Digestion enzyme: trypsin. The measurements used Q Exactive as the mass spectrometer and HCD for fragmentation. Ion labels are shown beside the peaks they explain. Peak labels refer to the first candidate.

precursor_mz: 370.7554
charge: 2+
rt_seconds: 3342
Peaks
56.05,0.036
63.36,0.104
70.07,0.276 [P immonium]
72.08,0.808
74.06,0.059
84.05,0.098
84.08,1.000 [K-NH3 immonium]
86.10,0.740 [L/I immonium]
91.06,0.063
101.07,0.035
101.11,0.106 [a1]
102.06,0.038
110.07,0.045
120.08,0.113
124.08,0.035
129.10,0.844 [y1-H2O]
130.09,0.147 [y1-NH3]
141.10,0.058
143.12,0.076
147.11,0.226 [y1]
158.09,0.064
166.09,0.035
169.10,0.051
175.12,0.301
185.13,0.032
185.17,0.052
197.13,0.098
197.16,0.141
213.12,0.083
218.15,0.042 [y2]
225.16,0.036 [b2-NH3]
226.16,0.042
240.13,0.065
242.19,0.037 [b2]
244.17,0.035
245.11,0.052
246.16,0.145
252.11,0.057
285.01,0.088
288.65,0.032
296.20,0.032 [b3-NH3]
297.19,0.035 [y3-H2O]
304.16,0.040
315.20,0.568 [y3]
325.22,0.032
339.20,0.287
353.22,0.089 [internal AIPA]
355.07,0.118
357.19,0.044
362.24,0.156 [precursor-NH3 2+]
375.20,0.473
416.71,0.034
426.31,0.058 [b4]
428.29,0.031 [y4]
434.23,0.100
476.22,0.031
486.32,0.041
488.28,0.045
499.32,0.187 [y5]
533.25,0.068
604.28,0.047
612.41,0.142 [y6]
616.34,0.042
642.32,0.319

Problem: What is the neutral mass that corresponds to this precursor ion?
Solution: 739.496 Da, which is the difference m/z − 1.00728 multiplied by 2.

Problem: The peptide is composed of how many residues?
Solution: Residues: 7.

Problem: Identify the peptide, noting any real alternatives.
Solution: KIAIPAK
Posterior probability: 0.99